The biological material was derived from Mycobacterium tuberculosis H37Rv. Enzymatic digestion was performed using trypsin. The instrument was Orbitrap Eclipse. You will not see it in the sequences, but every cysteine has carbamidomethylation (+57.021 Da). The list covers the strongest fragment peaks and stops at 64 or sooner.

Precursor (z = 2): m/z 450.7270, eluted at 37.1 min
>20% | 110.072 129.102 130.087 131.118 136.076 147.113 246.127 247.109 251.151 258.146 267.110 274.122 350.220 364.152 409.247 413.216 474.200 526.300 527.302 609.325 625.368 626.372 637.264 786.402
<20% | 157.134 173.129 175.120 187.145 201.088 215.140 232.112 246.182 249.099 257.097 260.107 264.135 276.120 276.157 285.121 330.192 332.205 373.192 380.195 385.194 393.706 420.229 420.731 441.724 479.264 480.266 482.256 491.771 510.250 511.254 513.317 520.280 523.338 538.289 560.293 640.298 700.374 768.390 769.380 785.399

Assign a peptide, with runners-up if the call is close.
QYAEYVK
How sure: secure

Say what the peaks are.
147.113: y1; 246.182: y2; 409.247: y3; 538.289: y4; 609.325: y5; 129.102: y1-18; 130.087: y1-17; 520.280: y4-18; 274.122: b2-18; 474.200: b4-18; 637.264: b5-18; 264.135: a2; 441.724: p-18^2; 364.152: internal YAE; 136.076: imm Y
Probably mixed in: LCVLHEK (2+, m/z 449.74): 276.157: y2; 373.192: b3; 413.216: y3; 526.300: y4; 625.368: y5; 785.399: y6